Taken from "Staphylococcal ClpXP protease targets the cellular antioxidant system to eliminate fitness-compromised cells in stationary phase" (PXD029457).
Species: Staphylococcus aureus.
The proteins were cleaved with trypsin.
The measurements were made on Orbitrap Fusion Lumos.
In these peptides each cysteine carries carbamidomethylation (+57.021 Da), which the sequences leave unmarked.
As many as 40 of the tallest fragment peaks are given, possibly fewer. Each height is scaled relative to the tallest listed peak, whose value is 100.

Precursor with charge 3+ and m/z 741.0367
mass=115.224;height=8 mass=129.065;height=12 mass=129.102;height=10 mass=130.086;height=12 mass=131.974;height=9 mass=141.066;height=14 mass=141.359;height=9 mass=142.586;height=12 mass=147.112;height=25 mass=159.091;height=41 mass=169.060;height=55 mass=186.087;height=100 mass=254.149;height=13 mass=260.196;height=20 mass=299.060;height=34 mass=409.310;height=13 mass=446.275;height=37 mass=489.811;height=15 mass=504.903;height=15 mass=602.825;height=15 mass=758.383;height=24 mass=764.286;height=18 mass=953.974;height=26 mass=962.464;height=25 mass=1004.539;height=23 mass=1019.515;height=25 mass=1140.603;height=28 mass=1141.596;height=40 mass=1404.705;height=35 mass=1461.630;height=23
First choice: GQIENFQTYHESLLDWLK
Est. probability: 0.90
Runners-up: none close
PTMs: none
Molecular formula: C102H149N25O31
Calculated monoisotopic mass: 2220.0851 Da
Mass error: +1.4 ppm
Matched intensity: 49%
Annotation: 129.102 -> y(1)-H2O | 130.086 -> y(1)-NH3 | 147.112 -> y(1) | 159.091 -> immonium W | 169.060 -> b(2)-NH3 | 186.087 -> b(2) | 260.196 -> y(2) | 446.275 -> y(3) | 1140.603 -> y(9) | 1404.705 -> y(11)